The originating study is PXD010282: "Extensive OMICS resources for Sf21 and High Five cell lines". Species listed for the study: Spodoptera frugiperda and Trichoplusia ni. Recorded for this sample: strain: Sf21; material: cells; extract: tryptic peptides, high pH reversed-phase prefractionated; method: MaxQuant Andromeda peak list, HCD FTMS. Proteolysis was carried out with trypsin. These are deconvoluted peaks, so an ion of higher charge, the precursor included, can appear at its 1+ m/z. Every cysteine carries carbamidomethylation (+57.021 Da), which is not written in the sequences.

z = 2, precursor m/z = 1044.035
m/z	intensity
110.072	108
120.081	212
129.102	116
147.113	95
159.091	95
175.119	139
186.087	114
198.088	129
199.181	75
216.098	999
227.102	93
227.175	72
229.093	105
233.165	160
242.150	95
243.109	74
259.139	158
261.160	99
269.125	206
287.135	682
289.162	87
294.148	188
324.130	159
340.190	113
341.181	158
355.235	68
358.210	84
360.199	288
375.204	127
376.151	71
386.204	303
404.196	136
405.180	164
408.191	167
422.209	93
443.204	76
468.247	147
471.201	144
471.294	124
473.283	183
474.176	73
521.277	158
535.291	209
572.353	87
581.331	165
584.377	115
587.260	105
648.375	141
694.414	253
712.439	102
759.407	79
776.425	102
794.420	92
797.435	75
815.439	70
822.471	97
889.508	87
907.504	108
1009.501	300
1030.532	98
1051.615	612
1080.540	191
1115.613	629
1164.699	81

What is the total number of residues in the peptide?
Its length is 18 residues.

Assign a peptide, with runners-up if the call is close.
NTAVMNNNLPEIQLLQM[+15.9949]K
Match confidence: 99%

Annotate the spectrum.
{"147.11": "y_1", "294.15": "y_2", "422.21": "y_3", "535.29": "y_4", "648.38": "y_5", "1115.61": "y_9", "216.10": "b_2", "287.14": "b_3", "386.20": "b_4", "129.10": "y_1-H2O", "404.20": "y_3-H2O", "405.18": "y_3-NH3", "471.29": "y_4-CH4SO", "584.38": "y_5-CH4SO", "712.44": "y_6-CH4SO", "759.41": "y_6-NH3", "1051.62": "y_9-CH4SO", "1164.70": "y_10-CH4SO", "198.09": "b_2-H2O", "269.13": "b_3-H2O", "259.14": "a_3", "358.21": "a_4", "355.24": "int IQL", "468.25": "int PEIQ", "474.18": "int MNNN", "581.33": "int PEIQL", "694.41": "int PEIQLL"}

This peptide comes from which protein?
Mitochondrial inner membrane protein OXA1L (LOC118274165, A0A2H1WF98, Spodoptera frugiperda), residues 145 to 162.

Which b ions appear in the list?
b2, b3 and b4.

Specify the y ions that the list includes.
y1, y2, y3, y4, y5 and y9.

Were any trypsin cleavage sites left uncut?
None present.